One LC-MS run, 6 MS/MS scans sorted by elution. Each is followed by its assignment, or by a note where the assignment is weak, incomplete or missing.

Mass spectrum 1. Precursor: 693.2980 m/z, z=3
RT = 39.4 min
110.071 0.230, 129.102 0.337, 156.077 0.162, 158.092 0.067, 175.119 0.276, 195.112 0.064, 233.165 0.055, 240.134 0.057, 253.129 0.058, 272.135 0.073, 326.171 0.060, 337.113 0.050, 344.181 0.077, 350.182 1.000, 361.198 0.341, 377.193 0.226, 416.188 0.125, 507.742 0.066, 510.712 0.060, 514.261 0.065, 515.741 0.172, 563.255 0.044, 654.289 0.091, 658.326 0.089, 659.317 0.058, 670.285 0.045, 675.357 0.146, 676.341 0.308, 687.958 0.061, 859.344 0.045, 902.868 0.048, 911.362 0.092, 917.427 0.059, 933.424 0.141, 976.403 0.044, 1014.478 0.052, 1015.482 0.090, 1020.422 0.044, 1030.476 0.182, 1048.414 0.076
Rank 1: KEQYSC(cam)DHPPASW(ox)DWR
Estimated confidence: speculative, 25%
Not ruled out: KEQYSC(cam)DHPPASWDW(ox)R [speculative, 5%]; anything else [fair, 70%]
Same sequence; the site is what is uncertain.
Precursor neutral mass: 2076.872 Da
Ions assigned for the first candidate:
175.119	y1
361.198	y2
933.424	y7
1030.476	y8
515.741	y8(2+)
911.362	b7
1048.414	b8
859.344	b14(2+)
158.092	y1-NH3
240.134	b2-H2O
1020.422	a8
670.285	internal-PPASW(ox)D
110.071	imm(H)

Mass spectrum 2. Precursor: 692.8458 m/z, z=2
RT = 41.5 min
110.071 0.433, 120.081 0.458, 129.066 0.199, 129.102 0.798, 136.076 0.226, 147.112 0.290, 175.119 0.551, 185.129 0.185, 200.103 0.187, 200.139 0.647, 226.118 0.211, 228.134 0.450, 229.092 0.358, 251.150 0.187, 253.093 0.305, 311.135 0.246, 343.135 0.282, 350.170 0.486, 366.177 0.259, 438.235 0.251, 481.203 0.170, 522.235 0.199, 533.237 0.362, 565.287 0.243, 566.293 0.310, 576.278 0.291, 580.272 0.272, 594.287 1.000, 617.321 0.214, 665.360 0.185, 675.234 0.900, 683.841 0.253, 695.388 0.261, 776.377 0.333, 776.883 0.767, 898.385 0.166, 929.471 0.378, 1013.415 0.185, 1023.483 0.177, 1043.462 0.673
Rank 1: QAQQSYLQGFSK
Estimated confidence: good, 85%
Not ruled out: anything else [speculative, 15%]
Modifications: none | Precursor error: -0.9 ppm | Precursor neutral mass: 1383.677 Da | Peptide ends: one end was not made by the enzyme | Order not fixed by the main ion series: Q1-A2, S5-L7, G9-S11
Ions assigned:
147.112	y1
438.235	y4
566.293	y5
929.471	y8
200.103	b2
129.102	y1-H2O
311.135	b3-NH3
683.841	precursor-H2O(2+)
120.081	imm(F)
136.076	imm(Y)

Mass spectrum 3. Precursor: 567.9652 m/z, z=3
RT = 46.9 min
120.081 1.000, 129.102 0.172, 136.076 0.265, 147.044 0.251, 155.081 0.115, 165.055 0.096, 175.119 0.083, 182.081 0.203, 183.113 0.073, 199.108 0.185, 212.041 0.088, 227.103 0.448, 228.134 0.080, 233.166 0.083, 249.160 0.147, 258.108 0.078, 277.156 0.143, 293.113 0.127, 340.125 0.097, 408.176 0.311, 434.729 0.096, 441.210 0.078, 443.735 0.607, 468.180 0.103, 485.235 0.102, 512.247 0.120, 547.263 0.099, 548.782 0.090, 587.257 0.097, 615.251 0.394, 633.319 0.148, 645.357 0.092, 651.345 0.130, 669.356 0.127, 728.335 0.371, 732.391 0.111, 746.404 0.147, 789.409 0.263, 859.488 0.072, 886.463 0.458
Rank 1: QVQELAFPGSAQAVEK
Estimated confidence: good, 90%
Modifications: none | Precursor error: +0.2 ppm | Precursor neutral mass: 1700.874 Da | Peptide ends: one end was not made by the enzyme | Order not fixed by the main ion series: Q1-V2, Q3-E4, L5-A6, A11-K16
Ions assigned:
645.357	y6
732.391	y7
789.409	y8
886.463	y9
443.735	y9(2+)
228.134	b2
485.235	b4
669.356	b6
129.102	y1-H2O
434.729	y9-H2O(2+)
651.345	b6-H2O
441.210	internal-PGSAQ
512.247	internal-PGSAQA
120.081	imm(F)

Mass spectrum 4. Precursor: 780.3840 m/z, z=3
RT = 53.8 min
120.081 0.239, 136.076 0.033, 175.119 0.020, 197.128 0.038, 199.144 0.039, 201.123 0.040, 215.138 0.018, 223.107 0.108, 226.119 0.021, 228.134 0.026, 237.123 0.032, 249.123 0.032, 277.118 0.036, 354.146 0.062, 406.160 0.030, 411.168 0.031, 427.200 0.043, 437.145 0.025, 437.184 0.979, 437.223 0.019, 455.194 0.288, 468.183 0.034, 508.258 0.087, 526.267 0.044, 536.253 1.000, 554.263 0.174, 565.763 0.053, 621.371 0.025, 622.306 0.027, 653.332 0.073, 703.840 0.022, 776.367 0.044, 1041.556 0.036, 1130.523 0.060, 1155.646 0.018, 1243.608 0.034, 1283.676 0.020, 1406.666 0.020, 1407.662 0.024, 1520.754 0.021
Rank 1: RPSYTNGPQEIYIQQGNGIFG
Estimated confidence: good, 90%
Modifications: none | Precursor error: -1.7 ppm | Protein: Glycinin G2 (GY2, P04405) | Precursor neutral mass: 2338.130 Da | Peptide ends: one end was not made by the enzyme | Order not fixed by the main ion series: R1-G7, P8-E10, I13-I19, F20-G21
Ions assigned:
223.107	y2
776.367	b7
1130.523	b10
565.763	b10(2+)
1243.608	b11
622.306	b11(2+)
1406.666	b12
703.840	b12(2+)
120.081	imm(F)
136.076	imm(Y)
1407.662	b12+i

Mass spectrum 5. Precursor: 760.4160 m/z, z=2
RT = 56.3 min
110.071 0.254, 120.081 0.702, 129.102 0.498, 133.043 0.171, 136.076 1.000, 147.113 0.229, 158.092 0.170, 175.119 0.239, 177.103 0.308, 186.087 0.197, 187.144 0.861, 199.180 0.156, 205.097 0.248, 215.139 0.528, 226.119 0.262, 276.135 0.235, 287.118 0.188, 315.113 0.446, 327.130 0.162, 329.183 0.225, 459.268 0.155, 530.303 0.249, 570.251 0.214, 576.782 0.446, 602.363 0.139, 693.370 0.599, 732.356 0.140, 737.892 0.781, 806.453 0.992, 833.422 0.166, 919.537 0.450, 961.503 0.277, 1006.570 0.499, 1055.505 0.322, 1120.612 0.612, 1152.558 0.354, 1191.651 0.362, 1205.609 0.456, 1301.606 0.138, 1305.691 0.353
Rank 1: TLNANSIIYALNGR
Estimated confidence: firm, 99%
Modifications: none | Precursor error: +1.3 ppm | Protein: Glycinin G2 (GY2, P04405) | Precursor neutral mass: 1518.817 Da | Peptide ends: one end was not made by the enzyme | Order not fixed by the main ion series: T1-L2, L11-G13
Ions assigned:
175.119	y1
459.268	y4
530.303	y5
693.370	y6
806.453	y7
919.537	y8
1006.570	y9
1120.612	y10
1191.651	y11
1305.691	y12
215.139	b2
329.183	b3
158.092	y1-NH3
187.144	a2
186.087	internal-NA
136.076	imm(Y)

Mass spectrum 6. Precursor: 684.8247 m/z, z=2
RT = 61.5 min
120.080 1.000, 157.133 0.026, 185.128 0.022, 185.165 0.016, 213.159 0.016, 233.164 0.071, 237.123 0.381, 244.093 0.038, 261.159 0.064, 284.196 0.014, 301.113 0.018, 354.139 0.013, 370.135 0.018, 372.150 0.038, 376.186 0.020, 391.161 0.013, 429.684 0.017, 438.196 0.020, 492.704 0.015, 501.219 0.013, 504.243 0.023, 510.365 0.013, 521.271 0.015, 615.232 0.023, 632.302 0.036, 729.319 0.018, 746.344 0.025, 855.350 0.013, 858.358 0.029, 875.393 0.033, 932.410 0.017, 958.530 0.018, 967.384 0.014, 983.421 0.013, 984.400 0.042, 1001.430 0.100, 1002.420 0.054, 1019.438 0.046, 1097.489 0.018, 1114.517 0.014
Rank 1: LFDQQNEGSIFA
Estimated confidence: firm, 99%
Modifications: none | Precursor error: -0.7 ppm | Protein: Cupin type-1 domain-containing protein (LOC100787186, I1L860) | Precursor neutral mass: 1367.635 Da | Peptide ends: one end was not made by the enzyme | Order not fixed by the main ion series: L1-F2, F11-A12
Ions assigned:
237.123	y2
261.159	b2
376.186	b3
504.243	b4
632.302	b5
746.344	b6
875.393	b7
932.410	b8
1019.438	b9
729.319	b6-NH3
858.358	b7-NH3
1001.430	b9-H2O
1002.420	b9-NH3
1114.517	b10-H2O
233.164	a2
244.093	internal-DQ
301.113	internal-NEG
372.150	internal-DQQ
391.161	internal-FDQ
120.080	imm(F)

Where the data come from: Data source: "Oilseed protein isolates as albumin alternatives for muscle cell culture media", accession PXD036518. Experimental condition: organism: Glycine max; material: soybean protein isolate; extract: alkaline extraction, acid precipitation, soluble at pH 7.2, ultrafiltration 3 kDa. The protein sample was treated with trypsin for digestion. MS instrument: Orbitrap Exploris 480 | fragmentation: HCD.